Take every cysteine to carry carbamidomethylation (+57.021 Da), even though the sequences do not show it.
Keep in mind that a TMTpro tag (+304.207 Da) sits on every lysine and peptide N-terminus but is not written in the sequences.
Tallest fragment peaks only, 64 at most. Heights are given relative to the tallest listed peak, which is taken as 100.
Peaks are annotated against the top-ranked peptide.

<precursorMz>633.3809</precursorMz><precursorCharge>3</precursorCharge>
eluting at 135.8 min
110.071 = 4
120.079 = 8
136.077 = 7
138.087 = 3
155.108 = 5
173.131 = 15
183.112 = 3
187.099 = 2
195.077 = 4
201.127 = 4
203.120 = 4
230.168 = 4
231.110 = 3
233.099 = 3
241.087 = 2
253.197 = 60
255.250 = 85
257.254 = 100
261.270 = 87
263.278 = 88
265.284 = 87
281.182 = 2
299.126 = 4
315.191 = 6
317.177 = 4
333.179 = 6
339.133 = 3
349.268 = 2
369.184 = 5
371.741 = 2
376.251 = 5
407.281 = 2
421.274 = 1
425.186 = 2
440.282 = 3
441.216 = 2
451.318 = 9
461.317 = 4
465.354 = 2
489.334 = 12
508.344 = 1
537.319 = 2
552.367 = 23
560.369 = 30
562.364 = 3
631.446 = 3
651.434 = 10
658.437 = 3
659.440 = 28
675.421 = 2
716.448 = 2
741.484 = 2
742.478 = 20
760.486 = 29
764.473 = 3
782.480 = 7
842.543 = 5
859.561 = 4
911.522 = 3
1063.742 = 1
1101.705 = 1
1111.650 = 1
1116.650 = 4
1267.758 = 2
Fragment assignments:
451.32	y1
552.37	y2
651.43	y3
782.48	y4
911.52	y5
376.25	b1
489.33	b2
560.37	b3
659.44	b4
760.49	b5
859.56	b6
1116.65	b8
742.48	b5-H2O
631.45	a4
Call: AIAVTVQEMVTK [0.99]
Monoisotopic mass: 1897.1204 Da | Mass error: +0.3 ppm | Bonds covered: 11 of 11 | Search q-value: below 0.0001 | Source protein: Talin 1 (Tln1, A0A8C2QN44) | Location: 1863-1874 | Taxon: Cricetulus griseus | Residues the ladder does not order: none

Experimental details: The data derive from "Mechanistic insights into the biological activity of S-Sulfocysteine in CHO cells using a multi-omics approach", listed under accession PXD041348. The sample was sourced from Cricetulus griseus. Sample conditions: run type: fraction series; strain: CHO-K1 GS; material: cells; extract: tryptic peptides, high pH reversed-phase fraction; fraction: fraction 4. enzyme=trypsin. Recorded on timsTOF Pro.